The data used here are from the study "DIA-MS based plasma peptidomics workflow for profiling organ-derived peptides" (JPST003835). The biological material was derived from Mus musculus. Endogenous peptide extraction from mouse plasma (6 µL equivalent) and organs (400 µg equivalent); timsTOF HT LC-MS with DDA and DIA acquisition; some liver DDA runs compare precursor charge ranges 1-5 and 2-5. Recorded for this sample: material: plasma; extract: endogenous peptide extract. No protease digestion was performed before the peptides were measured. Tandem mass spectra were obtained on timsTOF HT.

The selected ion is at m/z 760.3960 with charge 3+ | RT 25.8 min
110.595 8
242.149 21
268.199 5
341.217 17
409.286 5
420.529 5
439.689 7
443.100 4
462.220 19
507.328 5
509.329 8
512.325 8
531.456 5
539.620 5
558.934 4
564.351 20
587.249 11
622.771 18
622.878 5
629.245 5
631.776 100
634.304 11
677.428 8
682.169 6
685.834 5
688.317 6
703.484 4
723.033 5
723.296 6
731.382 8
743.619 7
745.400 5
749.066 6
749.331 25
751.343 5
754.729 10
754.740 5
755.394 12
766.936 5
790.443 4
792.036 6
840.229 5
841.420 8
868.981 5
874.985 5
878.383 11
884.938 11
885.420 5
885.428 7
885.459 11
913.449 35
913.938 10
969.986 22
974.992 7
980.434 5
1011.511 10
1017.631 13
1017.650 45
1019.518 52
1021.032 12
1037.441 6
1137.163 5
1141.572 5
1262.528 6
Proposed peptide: LQVLGPKPALPEGTEDTAKEDA (confidence 0.90)
Intensity explained: 59% | Cleavages seen: 10 of 21 | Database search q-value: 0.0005 | Protein: Gelsolin (Gsn, P13020) | Protein's organism: Mus musculus | Precursor neutral mass: 2278.166 Da | Order taken from the database: L1-Q2, P6-A9, P11-T14, T17-A18, K19-A22
Peak identities:
631.78: y12++
1019.52: y20++
1017.65: b10
913.45: y18++
749.33: y7
969.99: y19++
242.15: b2
462.22: y4
622.77: y12-H2O++
341.22: b3
634.30: y6
884.94: y17++
878.38: y8
754.73: parent-NH3+++
509.33: b10++
439.69: y8++
1262.53: y12
688.32: y13++
507.33: int PKPAL
629.25: int PEGTED